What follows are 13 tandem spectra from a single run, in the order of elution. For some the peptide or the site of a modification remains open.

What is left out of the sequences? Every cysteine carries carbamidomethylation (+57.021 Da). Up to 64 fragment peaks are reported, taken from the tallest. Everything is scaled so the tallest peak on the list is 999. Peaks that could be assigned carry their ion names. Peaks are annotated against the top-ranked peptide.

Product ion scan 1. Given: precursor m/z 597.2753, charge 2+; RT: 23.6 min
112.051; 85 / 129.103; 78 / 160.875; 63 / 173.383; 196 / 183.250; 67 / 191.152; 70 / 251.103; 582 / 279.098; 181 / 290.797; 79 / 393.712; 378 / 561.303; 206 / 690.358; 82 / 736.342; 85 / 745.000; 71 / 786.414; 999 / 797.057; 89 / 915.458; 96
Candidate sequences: unidentified

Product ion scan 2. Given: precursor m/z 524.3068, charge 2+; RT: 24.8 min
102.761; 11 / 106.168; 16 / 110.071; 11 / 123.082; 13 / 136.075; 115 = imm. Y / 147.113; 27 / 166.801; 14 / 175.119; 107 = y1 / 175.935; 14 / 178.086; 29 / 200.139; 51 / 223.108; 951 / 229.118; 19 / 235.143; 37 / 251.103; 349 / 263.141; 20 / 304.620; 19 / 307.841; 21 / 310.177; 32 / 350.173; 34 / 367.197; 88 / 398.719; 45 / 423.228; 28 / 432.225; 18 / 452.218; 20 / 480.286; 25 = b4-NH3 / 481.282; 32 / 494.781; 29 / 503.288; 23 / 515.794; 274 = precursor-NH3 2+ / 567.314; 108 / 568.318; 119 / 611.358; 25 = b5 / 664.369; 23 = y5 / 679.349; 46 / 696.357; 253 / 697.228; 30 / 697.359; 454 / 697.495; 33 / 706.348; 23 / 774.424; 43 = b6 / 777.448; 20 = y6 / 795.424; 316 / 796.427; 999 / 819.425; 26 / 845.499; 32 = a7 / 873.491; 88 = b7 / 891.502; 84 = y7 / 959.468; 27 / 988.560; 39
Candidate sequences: {"RNLLNYVR": 0.90}
Matched intensity: 16%
Further peaks fit a co-eluting peptide: SYVESIGYK, charge 2, m/z 523.26; its peaks: 147.11 -> y1, 251.10 -> b2, 310.18 -> y2, 367.20 -> y3, 567.31 -> y5, 696.36 -> y6, 795.42 -> y7

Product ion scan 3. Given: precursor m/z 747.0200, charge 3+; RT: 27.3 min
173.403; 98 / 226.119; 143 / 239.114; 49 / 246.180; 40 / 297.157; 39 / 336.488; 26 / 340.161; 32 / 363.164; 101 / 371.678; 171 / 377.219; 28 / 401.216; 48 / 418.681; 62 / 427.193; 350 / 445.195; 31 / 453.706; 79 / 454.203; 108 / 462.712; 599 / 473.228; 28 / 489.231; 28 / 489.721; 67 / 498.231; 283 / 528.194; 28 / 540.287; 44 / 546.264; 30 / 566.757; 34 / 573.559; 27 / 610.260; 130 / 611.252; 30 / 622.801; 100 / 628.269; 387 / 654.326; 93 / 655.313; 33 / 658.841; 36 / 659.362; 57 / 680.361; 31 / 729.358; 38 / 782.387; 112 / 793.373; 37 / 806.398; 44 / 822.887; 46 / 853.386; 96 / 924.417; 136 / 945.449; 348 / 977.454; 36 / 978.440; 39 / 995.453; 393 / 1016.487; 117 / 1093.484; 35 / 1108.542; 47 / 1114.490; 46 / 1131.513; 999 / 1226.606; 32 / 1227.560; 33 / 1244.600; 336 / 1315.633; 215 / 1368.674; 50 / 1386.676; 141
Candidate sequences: no confident match

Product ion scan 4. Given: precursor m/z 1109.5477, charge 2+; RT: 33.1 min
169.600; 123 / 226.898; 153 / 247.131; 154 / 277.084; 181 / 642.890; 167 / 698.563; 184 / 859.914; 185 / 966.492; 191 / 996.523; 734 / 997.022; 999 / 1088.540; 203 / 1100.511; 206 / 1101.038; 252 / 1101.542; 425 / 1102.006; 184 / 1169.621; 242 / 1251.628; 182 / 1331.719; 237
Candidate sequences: unidentified

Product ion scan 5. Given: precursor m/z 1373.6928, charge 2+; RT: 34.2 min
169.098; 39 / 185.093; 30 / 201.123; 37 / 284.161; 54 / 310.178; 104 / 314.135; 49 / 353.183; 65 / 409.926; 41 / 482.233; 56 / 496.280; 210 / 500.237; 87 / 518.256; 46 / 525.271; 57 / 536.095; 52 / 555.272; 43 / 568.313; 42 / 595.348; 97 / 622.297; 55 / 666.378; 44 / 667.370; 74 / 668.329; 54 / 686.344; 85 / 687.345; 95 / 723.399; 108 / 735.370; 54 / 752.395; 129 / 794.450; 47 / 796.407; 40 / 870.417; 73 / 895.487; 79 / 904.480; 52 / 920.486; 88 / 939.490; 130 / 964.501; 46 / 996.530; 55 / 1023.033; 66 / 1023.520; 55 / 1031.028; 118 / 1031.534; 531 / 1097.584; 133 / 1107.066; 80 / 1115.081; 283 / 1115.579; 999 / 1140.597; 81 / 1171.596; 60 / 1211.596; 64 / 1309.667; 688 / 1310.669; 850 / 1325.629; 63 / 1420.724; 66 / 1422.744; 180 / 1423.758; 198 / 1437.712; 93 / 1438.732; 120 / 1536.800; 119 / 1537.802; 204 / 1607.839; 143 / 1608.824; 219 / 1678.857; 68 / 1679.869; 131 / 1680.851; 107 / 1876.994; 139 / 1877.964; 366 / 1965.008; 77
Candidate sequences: no peptide assigned
A peptide near this m/z would explain some peaks: TSLSQPAPSPTAANLPDTTTAGAVSVYK, charge 2, m/z 1373.20; its peaks: 310.18 -> y2, 496.28 -> y4, 595.35 -> y5, 666.38 -> y6, 723.40 -> y7, 895.49 -> y9, 996.53 -> y10, 1097.58 -> y11, 1309.67 -> y13, 1422.74 -> y14, 1536.80 -> y15, 1678.86 -> y17

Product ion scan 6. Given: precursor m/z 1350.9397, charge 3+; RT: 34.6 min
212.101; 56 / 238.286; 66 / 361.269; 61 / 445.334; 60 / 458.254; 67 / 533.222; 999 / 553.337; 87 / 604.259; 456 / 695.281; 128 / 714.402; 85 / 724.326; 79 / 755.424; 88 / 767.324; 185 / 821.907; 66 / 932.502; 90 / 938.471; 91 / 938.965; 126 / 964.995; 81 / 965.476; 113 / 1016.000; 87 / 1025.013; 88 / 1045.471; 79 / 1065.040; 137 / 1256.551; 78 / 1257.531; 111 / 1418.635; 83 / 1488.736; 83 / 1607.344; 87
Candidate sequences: not identified

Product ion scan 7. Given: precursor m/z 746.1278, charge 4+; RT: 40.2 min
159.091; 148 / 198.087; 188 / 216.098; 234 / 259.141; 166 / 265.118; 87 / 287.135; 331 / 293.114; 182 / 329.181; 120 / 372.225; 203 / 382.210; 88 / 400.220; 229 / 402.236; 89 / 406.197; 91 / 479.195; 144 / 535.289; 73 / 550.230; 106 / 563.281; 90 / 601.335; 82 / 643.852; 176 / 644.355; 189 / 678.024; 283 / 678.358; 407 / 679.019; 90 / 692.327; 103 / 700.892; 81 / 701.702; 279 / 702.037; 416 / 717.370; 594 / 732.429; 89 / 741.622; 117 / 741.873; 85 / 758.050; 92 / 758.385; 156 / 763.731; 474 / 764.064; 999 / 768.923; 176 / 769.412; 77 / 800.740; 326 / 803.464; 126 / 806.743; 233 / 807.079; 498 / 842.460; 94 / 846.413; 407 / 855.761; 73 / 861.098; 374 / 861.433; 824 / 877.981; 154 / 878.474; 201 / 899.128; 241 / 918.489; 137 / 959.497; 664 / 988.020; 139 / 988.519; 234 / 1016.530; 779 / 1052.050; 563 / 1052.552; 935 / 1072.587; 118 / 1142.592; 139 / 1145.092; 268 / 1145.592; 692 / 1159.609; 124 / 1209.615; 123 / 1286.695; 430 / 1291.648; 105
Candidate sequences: none found

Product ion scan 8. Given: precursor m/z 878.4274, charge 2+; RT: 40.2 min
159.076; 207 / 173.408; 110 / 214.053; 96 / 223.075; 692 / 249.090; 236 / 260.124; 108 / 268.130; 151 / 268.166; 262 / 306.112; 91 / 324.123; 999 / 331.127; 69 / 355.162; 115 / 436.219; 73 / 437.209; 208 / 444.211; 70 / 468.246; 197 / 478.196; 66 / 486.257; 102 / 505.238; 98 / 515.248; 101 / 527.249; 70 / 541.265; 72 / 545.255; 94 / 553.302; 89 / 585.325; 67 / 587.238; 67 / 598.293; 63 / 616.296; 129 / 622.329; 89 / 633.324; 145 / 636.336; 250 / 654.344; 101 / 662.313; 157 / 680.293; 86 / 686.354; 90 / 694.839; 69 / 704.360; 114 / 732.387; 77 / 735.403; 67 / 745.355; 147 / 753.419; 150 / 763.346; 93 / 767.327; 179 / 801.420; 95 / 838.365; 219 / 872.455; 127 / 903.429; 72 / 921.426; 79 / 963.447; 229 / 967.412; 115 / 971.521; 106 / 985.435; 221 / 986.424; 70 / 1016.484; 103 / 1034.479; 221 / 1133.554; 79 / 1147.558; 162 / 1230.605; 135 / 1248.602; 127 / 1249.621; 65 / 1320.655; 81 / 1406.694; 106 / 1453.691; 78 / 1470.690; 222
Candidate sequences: no reliable match

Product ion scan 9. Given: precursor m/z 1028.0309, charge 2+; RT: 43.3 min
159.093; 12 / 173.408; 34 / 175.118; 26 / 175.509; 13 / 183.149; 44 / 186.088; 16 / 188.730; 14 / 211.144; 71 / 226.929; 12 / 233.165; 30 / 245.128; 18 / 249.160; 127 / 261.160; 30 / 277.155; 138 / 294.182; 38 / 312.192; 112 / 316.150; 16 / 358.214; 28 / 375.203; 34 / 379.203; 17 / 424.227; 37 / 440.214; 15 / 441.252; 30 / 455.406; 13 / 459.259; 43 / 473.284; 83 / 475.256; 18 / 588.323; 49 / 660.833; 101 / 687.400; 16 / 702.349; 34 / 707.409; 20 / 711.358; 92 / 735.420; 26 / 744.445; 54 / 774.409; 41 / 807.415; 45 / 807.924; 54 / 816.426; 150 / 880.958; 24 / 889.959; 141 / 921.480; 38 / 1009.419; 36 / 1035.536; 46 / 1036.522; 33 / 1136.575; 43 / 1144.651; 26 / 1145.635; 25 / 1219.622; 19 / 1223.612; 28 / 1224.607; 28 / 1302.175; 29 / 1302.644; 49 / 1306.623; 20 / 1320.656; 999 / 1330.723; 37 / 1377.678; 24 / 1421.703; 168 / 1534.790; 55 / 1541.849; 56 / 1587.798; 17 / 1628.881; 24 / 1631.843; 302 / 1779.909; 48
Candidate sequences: unidentified

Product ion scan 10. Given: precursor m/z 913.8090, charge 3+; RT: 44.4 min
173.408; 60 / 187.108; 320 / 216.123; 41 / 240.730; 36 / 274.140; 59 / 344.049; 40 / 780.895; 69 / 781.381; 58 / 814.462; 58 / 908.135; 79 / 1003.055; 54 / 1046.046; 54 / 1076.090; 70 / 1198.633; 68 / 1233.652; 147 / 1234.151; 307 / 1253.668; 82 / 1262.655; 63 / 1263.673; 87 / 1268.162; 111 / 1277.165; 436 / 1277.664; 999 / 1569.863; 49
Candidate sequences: no peptide assigned

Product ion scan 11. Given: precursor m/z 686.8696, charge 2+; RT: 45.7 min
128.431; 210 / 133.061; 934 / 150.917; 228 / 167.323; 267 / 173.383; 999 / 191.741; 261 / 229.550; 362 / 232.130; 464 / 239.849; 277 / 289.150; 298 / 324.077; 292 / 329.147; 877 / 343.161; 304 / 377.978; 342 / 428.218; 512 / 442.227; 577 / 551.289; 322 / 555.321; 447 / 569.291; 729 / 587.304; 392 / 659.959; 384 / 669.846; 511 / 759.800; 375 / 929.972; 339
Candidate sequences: no confident match

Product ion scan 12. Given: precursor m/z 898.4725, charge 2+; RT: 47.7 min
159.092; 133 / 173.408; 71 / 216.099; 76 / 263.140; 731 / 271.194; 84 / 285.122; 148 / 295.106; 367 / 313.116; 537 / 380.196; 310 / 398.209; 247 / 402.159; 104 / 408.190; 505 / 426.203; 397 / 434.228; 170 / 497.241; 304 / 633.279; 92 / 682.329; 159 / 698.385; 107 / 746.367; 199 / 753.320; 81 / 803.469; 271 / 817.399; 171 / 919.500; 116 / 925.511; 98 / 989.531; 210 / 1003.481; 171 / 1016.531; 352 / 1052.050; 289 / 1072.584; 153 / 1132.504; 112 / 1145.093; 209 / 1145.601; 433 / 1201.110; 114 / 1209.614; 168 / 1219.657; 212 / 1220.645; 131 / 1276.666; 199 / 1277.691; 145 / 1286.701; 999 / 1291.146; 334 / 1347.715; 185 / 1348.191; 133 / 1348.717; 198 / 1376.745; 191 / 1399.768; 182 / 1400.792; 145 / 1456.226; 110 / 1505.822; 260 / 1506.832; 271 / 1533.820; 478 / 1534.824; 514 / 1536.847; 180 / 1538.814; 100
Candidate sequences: no peptide assigned

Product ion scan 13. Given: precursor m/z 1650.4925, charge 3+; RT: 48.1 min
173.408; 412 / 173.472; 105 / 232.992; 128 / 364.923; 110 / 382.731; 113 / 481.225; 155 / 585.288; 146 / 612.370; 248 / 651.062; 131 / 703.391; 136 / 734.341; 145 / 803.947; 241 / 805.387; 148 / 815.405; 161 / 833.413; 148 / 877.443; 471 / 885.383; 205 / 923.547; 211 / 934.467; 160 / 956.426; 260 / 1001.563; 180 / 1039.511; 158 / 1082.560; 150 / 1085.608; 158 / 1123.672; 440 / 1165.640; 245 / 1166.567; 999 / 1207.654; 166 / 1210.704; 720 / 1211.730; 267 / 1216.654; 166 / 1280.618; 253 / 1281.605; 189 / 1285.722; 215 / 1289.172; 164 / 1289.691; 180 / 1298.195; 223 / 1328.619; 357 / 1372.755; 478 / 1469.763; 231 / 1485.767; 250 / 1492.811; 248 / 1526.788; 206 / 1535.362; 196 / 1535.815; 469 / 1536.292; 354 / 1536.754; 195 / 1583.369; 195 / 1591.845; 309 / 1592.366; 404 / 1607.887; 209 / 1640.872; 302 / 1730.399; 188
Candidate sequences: unidentified

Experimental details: The sample was sourced from Ferrimicrobium acidiphilum DSM 19497. The study asks which respiratory proteins let the acidophilic actinobacterium Ferrimicrobium acidiphilum oxidise extracellular ferrous iron, combining in situ absorbance kinetics on intact cells with genomic and proteomic analysis. For the proteome, a single cell pellet was digested and fractionated offline into 12 fractions, each analysed by LC-MS/MS. Sample details: strain: DSM 19497; material: cells. Peptides were generated by digestion with trypsin. Acquisition: HCD on Orbitrap Fusion.